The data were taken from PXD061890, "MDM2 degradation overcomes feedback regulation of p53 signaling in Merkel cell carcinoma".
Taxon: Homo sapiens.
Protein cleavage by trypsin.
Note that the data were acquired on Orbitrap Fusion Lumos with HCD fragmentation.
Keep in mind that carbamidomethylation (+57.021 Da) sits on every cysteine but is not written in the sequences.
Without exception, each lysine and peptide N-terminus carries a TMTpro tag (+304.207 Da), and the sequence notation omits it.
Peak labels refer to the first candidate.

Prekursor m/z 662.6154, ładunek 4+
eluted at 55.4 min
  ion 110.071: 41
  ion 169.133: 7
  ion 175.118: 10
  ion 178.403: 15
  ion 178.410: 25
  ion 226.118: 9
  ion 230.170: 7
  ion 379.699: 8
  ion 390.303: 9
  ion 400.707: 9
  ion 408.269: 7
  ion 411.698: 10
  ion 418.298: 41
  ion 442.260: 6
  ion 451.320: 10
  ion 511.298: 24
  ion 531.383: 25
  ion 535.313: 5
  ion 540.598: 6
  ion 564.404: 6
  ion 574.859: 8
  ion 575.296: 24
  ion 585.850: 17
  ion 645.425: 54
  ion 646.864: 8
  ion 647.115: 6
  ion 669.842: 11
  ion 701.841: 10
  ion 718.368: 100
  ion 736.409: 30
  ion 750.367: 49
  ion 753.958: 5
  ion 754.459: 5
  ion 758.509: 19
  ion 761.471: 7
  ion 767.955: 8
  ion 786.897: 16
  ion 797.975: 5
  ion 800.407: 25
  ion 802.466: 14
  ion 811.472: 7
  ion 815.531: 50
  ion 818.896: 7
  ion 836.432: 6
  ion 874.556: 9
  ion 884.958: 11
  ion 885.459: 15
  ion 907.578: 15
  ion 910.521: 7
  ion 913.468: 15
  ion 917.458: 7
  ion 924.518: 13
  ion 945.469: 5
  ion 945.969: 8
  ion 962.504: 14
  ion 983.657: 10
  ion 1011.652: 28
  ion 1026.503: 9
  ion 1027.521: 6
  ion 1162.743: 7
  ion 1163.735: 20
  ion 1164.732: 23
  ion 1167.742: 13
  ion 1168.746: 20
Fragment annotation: -
Likeliest peptide: unknown
Observed mass: 2646.432 Da